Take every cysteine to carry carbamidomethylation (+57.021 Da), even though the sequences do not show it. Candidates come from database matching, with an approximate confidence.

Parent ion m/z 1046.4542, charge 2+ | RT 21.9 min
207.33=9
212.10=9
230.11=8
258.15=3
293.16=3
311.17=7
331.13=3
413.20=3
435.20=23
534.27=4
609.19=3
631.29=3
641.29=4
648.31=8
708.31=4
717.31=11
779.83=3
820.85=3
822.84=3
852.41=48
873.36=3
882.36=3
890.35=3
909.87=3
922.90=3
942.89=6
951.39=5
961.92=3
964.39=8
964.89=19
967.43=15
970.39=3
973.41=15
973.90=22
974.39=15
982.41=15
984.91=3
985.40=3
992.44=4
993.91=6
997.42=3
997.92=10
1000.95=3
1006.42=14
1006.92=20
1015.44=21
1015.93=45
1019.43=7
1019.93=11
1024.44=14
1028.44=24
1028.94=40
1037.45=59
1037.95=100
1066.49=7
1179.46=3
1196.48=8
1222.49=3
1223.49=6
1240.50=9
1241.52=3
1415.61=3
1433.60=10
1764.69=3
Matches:
1) QTVTGGDSEIVDGFNVCQK, carrying a potassium ion in place of a proton (+37.956 Da) at an undetermined site, very likely, 90%
Protein: Gamma-butyrobetaine dioxygenase (BBOX1, O75936)
Species: Homo sapiens
Precursor neutral mass: 2090.894 Da
Interpreted peaks:
207.33=9 <none>
212.10=9 <b2-H2O>
230.11=8 <b2>
258.15=3 <y2-NH3>
293.16=3 <none>
311.17=7 <b3-H2O>
331.13=3 <TGGD internal>
413.20=3 <b4-NH3>
435.20=23 <y3>
534.27=4 <y4>
609.19=3 <none>
631.29=3 <y5-NH3>
641.29=4 <b7-H2O>
648.31=8 <y5>
708.31=4 <y12-H2O++>
717.31=11 <y12++>
779.83=3 <none>
820.85=3 <none>
822.84=3 <y15-H2O++>
852.41=48 <y7>
873.36=3 <y16-H2O++>
882.36=3 <y16++>
890.35=3 <none>
909.87=3 <none>
922.90=3 <y17-H2O++>
942.89=6 <none>
951.39=5 <none>
961.92=3 <none>
964.39=8 <none>
964.89=19 <none>
967.43=15 <y8>
970.39=3 <none>
973.41=15 <y18-H2O++>
973.90=22 <y18-NH3++>
974.39=15 <none>
982.41=15 <y18++>
984.91=3 <none>
985.40=3 <none>
992.44=4 <none>
993.91=6 <none>
997.42=3 <none>
997.92=10 <none>
1000.95=3 <none>
1006.42=14 <none>
1006.92=20 <none>
1015.44=21 <none>
1015.93=45 <none>
1019.43=7 <none>
1019.93=11 <none>
1024.44=14 <none>
1028.44=24 <none>
1028.94=40 <none>
1037.45=59 <p-H2O++>
1037.95=100 <p-NH3++>
1066.49=7 <y9>
1179.46=3 <none>
1196.48=8 <none>
1222.49=3 <b12-H2O>
1223.49=6 <b12-NH3>
1240.50=9 <b12>
1241.52=3 <none>
1415.61=3 <y12-H2O>
1433.60=10 <y12>
1764.69=3 <none>

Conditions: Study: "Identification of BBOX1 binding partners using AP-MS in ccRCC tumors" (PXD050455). The sample was taken from Homo sapiens. The sample: material: cell-derived xenograft tumor; extract: HA-agarose immunoprecipitate, tryptic digest. enzyme=trypsin. Spectra were recorded on Q Exactive HF using HCD fragmentation.